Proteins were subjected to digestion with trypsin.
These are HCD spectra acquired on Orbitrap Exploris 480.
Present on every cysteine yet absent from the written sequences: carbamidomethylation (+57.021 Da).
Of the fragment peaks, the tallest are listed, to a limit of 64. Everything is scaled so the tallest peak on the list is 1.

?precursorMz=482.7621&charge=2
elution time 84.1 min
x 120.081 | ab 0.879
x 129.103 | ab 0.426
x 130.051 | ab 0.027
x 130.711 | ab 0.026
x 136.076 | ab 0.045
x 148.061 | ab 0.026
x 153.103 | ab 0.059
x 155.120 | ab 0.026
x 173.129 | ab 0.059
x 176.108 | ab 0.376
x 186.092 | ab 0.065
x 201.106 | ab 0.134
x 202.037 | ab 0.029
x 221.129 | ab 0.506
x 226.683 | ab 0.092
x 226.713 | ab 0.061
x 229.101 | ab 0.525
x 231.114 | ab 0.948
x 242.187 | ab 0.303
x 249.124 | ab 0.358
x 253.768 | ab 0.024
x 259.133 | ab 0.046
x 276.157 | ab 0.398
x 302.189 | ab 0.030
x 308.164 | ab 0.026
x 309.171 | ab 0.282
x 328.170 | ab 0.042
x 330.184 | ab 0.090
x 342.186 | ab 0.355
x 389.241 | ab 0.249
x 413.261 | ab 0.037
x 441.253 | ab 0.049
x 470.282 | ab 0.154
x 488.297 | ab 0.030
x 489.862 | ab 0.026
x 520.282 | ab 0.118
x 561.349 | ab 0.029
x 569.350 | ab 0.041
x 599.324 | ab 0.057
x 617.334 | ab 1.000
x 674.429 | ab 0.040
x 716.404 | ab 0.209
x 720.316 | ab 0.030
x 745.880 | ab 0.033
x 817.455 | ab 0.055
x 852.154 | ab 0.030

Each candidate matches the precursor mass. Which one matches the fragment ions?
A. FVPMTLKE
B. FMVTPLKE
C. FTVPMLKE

C
Matches (b and y ions) = 4 for A, 4 for B and 8 for C.

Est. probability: 99%
Labelled peaks: 120.08 -> immonium F, 130.05 -> y(1)-H2O, 148.06 -> y(1), 201.11 -> int. PM-CO, 221.13 -> a(2), 229.10 -> int. PM, 231.11 -> b(2)-H2O, 242.19 -> int. LK, 249.12 -> b(2), 259.13 -> y(2)-NH3, 276.16 -> y(2), 309.17 -> y(5)++, 328.17 -> int. VPM, 330.18 -> b(3)-H2O, 342.19 -> int. PML, 389.24 -> y(3), 441.25 -> int. VPML, 470.28 -> int. PMLK, 520.28 -> y(4), 599.32 -> y(5)-H2O, 617.33 -> y(5), 716.40 -> y(6)